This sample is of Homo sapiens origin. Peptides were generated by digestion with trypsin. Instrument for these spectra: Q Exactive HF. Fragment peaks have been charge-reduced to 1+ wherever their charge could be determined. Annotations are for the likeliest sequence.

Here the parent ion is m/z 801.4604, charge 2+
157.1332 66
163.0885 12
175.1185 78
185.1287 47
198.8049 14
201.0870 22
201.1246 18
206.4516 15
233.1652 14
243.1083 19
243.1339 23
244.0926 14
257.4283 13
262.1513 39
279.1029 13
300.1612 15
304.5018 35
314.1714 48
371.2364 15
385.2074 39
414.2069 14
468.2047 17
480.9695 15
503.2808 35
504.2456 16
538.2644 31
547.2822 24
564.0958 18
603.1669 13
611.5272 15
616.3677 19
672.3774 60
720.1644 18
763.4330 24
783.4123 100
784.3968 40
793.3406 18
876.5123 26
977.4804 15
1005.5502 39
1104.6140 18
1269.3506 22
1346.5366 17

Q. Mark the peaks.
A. 157.1332 a2, 185.1287 b2, 314.1714 b3, 385.2074 b4, 503.2808 y4, 504.2456 int FLNE, 616.3677 y5, 763.4330 y6, 876.5123 y7, 1005.5502 y8, 1104.6140 y9

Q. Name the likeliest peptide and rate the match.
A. AIEALVELFLNELK
Assignment confidence: 0.99

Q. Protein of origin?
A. Unconventional myosin-XVB (MYO15B, Q96JP2), residues 2467 to 2480.